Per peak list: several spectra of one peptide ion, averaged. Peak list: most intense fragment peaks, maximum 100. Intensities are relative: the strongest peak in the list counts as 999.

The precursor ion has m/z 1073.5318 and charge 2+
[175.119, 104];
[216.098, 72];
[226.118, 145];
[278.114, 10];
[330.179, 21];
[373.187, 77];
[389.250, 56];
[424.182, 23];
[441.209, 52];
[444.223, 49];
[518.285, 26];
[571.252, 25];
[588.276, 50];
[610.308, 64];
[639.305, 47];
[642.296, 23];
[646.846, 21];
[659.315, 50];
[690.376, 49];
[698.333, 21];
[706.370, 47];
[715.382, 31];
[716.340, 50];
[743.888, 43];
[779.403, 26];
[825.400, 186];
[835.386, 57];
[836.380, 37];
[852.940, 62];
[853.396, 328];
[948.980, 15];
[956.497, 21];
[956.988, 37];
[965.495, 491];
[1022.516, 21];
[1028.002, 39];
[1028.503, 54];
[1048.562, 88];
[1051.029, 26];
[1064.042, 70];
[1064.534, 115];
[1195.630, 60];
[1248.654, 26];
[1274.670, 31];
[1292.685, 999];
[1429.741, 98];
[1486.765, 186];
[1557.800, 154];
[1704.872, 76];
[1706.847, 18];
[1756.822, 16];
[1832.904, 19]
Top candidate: TN[Deamidated]PQFAGHPFGTTVTAETLR [very strong]
Elemental formula: C95H144N26O31
Explained intensity: 68%
Bonds covered: 11 of 19
Species: Escherichia coli
Order taken from the database: T1-N2, P3-Q4, G11-V14, T15-E17, T18-L19
Peak assignments: 175.12 is y1, 226.12 is PQ internal, 373.19 is PQF internal, 389.25 is y3, 424.18 is b4-H2O, 444.22 is PQFA internal, 571.25 is b5-H2O, 646.85 is y12^2+, 690.38 is y6, 706.37 is y13-H2O^2+, 743.89 is y14^2+, 779.40 is y15^2+, 852.94 is y16^2+, 956.50 is y18-H2O^2+, 956.99 is y18-NH3^2+, 965.50 is y18^2+, 1048.56 is y10, 1064.53 is prec-H2O^2+, 1195.63 is y11, 1274.67 is y12-H2O, 1292.69 is y12, 1429.74 is y13, 1486.77 is y14, 1557.80 is y15, 1704.87 is y16

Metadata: The sample material stems from Escherichia coli. The data were collected using HCD fragmentation.